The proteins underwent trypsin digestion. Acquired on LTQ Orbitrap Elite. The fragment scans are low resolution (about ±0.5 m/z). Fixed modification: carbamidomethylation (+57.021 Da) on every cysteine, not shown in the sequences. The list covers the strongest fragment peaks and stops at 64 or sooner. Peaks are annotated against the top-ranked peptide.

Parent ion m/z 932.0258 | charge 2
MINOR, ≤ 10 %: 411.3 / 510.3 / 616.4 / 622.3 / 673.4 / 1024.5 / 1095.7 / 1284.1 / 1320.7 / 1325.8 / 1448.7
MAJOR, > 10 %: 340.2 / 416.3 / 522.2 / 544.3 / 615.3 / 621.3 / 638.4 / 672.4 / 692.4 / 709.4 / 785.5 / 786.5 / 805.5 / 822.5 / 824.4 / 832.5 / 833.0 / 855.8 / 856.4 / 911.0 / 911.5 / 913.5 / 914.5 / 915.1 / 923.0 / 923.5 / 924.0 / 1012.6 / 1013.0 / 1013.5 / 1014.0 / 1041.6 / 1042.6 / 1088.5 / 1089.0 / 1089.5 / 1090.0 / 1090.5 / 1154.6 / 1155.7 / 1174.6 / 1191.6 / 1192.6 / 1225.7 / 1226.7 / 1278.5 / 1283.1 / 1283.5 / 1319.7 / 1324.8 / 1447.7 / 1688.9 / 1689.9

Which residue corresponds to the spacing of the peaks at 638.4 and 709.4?
Gap of 71.0 observed, consistent with residue mass 71.0 for alanine (A).

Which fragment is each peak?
[(416.3, "y3"), (544.3, "y4"), (672.4, "y5"), (785.5, "y6"), (913.5, "y7"), (1041.6, "y8"), (1154.6, "y9"), (1225.7, "y10"), (1324.8, "y11"), (832.5, "y14++"), (638.4, "b6"), (709.4, "b7"), (822.5, "b8"), (1191.6, "b11"), (1319.7, "b12"), (1447.7, "b13"), (1688.9, "b15"), (1024.5, "y8-NH3"), (522.2, "b5-NH3"), (621.3, "b6-NH3"), (692.4, "b7-NH3"), (805.5, "b8-NH3"), (1174.6, "b11-NH3"), (923.0, "prec-H2O++"), (622.3, "b6-NH3 M+1"), (673.4, "y5 M+1"), (786.5, "y6 M+1"), (914.5, "y7 M+1"), (1042.6, "y8 M+1"), (1155.7, "y9 M+1"), (1226.7, "y10 M+1"), (1320.7, "b12 M+1"), (1325.8, "y11 M+1"), (1448.7, "b13 M+1"), (1689.9, "b15 M+1")]

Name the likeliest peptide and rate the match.
QAPELVAIQQLQQQIR [99%]

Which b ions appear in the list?
b6, b7, b8, b11, b12, b13 and b15.

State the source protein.
Chemotaxis protein (BAE27_04895, A0A1E7YVW1), residues 385 to 400.